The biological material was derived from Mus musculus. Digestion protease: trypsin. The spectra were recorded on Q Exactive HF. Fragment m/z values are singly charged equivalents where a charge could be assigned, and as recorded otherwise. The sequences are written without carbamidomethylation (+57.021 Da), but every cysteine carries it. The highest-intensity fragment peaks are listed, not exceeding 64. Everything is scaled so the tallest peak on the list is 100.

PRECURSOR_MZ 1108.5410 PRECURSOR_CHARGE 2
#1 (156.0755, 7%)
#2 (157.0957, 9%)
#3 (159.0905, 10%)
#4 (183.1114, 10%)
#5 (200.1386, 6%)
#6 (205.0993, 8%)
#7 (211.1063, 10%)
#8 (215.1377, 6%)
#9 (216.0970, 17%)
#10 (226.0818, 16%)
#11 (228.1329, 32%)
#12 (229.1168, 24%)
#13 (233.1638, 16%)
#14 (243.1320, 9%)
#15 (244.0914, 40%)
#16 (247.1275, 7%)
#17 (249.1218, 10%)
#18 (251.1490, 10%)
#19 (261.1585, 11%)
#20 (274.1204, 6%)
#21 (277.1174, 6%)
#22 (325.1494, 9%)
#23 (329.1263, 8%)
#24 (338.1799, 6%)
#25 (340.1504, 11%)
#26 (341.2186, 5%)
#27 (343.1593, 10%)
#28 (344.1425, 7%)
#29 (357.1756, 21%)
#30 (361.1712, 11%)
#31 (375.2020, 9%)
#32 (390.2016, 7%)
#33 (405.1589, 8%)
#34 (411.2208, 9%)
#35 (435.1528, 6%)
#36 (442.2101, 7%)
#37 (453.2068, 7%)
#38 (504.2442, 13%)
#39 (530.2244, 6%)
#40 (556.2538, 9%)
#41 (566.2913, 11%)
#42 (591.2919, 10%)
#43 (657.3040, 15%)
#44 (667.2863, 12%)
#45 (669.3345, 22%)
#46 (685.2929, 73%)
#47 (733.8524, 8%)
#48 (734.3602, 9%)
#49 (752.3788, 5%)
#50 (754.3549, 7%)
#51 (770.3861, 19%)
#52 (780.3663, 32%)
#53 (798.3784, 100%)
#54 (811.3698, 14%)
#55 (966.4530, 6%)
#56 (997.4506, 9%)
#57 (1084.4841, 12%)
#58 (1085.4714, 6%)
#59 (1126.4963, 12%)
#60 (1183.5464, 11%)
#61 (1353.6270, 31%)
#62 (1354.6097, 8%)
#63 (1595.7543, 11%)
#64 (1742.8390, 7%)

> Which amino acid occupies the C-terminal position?
Valine, i.e. V.

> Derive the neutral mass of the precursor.
2215.067 Da, where the mass equals 2 times (m/z − 1.00728).

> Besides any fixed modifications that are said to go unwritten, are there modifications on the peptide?
None to report.

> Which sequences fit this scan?
TMDSIHIPACLNLEFLNEV - 99%

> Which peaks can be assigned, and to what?
247.1275 y2+, 361.1712 y3+, 435.1528 b4+, 685.2929 b6+, 798.3784 b7+, 966.4530 b9+, 1126.4963 b10+, 1353.6270 b12+, 733.8524 b13++, 1595.7543 b14+, 1742.8390 b15+, 229.1168 y2-H2O+, 343.1593 y3-H2O+, 344.1425 y3-NH3+, 530.2244 b5-H2O+, 667.2863 b6-H2O+, 780.3663 b7-H2O+, 205.0993 a2+, 657.3040 a6+, 770.3861 a7+, 200.1386 internal-LN-CO, 215.1377 internal-LE-CO, 216.0970 internal-NE-CO, 226.0818 internal-NE-H2O, 228.1329 internal-LN, 233.1638 internal-FL-CO, 243.1320 internal-LE, 244.0914 internal-NE, 249.1218 internal-EF-CO, 251.1490 internal-IH, 261.1585 internal-FL, 274.1204 internal-CL, 277.1174 internal-EF, 329.1263 internal-PAC, 338.1799 internal-SIH, 341.2186 internal-LNL, 357.1756 internal-NLE, 375.2020 internal-FLN, 390.2016 internal-LEF, 442.2101 internal-IPAC, 453.2068 internal-DSIH, 504.2442 internal-NLEF, 556.2538 internal-PACLN, 669.3345 internal-PACLNL, 734.3602 b13++ iso1